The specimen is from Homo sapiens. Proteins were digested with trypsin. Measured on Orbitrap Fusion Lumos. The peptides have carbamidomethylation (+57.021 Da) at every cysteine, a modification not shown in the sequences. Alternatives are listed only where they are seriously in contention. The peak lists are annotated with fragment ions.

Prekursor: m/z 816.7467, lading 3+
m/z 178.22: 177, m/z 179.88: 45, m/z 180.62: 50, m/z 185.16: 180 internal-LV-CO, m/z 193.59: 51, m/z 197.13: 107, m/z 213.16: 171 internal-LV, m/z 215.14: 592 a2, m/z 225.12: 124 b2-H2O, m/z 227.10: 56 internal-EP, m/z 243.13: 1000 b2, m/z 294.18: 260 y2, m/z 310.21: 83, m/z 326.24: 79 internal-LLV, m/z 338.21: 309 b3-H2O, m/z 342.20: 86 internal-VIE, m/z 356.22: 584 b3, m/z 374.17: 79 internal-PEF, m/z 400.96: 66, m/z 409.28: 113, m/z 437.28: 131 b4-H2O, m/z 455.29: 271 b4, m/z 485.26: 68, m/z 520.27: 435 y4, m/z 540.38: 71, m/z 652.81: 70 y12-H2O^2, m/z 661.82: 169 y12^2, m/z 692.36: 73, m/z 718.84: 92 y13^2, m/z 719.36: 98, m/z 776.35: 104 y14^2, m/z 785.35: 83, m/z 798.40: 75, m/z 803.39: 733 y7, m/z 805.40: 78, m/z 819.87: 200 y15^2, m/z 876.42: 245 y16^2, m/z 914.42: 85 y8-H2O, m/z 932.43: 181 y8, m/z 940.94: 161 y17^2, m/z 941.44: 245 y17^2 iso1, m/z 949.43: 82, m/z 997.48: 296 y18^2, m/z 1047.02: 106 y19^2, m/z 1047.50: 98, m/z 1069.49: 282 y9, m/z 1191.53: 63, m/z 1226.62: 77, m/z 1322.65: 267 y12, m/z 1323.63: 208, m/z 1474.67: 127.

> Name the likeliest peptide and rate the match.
{"ELLVIELSDNPGVHEPGEPEFK": "99%"}

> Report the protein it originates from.
Carboxypeptidase E (CPE, P16870), residues 87 to 108.

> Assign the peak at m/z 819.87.
Assignment for m/z 819.87: y15^2, i.e. the last 15 residues (SDNPGVHEPGEPEFK), charge 2+.

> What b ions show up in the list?
b2, b3 and b4.